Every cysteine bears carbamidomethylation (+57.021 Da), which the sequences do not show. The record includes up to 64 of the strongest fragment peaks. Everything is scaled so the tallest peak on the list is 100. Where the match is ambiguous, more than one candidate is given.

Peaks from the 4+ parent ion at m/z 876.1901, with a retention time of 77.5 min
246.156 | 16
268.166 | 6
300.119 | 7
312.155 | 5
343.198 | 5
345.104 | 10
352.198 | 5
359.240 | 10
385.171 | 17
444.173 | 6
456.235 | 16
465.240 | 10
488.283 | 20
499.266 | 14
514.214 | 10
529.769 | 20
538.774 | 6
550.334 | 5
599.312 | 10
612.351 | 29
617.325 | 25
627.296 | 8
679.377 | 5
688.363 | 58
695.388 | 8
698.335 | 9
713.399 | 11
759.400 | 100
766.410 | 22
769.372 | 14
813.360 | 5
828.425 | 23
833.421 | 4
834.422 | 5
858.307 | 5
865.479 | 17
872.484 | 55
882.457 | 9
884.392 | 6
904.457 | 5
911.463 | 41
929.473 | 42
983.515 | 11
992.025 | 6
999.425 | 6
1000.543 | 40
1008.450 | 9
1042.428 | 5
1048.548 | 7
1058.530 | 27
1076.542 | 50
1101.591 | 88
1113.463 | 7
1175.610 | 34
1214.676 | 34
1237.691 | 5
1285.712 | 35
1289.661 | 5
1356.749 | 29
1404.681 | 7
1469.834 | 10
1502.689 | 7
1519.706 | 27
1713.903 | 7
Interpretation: HTLFITDTFVNDDPTADELAAITQLAAEEIAR (99%)
Monoisotopic mass: 3500.7311 Da
Error: +0.1 ppm
Bond coverage: 25 of 31
Protein's organism: Cupriavidus necator
Observed mass: 3500.731 Da
Residues the ladder does not order: H1-L3, P14-A16, D17-E18, A31-R32
What each peak is:
m/z 246.16: y(2)
m/z 343.20: int ITQ
m/z 345.10: int NDD
m/z 352.20: b(3)
m/z 359.24: y(3)
m/z 385.17: int DPTA
m/z 444.17: int VNDD
m/z 456.24: b(8)-H2O++
m/z 465.24: b(8)++
m/z 488.28: y(4)
m/z 499.27: b(4)
m/z 514.21: int PTADE
m/z 529.77: b(9)-H2O++
m/z 538.77: b(9)++
m/z 599.31: y(5)-H2O
m/z 612.35: b(5)
m/z 617.33: y(5)
m/z 627.30: int PTADEL
m/z 688.36: y(6)
m/z 695.39: b(6)-H2O
m/z 713.40: b(6)
m/z 759.40: y(7)
m/z 828.43: b(7)
m/z 872.48: y(8)
m/z 911.46: b(8)-H2O
m/z 929.47: b(8)
m/z 983.52: y(9)-NH3
m/z 992.03: y(19)++
m/z 1000.54: y(9)
m/z 1008.45: b(18)-NH3++
m/z 1048.55: a(9)
m/z 1058.53: b(9)-H2O
m/z 1076.54: b(9)
m/z 1101.59: y(10)
m/z 1175.61: b(10)
m/z 1214.68: y(11)
m/z 1285.71: y(12)
m/z 1289.66: b(11)
m/z 1356.75: y(13)
m/z 1404.68: b(12)
m/z 1469.83: y(14)
m/z 1502.69: b(13)-NH3
m/z 1519.71: b(13)
m/z 1713.90: y(16)

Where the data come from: Source species: Cupriavidus necator H16. Enzyme used for proteolysis: trypsin. Spectra were recorded on Q Exactive HF using HCD fragmentation.